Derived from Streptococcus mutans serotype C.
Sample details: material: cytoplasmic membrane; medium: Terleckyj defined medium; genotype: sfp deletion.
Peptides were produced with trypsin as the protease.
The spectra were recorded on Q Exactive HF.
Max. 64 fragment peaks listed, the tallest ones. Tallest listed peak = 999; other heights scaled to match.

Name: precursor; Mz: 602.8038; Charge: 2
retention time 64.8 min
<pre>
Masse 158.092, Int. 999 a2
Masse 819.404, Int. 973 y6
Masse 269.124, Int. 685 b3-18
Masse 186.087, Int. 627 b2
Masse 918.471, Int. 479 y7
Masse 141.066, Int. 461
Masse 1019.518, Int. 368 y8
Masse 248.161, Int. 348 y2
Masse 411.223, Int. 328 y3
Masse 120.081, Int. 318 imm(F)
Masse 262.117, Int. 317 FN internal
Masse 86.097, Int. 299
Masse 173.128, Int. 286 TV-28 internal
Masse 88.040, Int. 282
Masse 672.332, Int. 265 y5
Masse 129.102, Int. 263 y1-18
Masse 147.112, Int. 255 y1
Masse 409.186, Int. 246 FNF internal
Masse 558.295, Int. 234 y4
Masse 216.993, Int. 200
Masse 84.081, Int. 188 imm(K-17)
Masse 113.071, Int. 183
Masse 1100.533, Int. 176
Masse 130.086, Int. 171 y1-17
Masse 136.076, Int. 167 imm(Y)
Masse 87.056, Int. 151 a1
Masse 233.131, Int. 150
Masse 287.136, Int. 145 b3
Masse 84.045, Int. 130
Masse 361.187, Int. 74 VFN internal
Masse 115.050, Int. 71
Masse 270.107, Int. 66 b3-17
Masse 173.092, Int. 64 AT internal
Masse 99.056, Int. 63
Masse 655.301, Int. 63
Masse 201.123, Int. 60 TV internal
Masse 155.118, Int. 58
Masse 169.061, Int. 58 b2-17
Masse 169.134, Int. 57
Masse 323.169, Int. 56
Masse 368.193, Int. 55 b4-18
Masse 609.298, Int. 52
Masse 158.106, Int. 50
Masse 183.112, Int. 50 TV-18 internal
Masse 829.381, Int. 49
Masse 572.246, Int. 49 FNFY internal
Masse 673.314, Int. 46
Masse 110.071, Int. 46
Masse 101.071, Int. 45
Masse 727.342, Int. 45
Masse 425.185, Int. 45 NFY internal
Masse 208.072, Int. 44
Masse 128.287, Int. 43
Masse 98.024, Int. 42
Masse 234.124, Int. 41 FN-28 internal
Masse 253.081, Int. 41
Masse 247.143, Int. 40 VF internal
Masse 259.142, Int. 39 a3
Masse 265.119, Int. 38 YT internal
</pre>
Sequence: NATVFNFYTK, confident
Elemental formula: C57H81N13O16; Mass error: +0.5 ppm; Share of listed intensity explained: 76%; Bonds covered: 8 of 9; Source protein: Endolytic murein transglycosylase (mltG, A0AAX1K374); Position in protein: 332-341; Species: Streptococcus mutans; Measured neutral mass: 1203.593 Da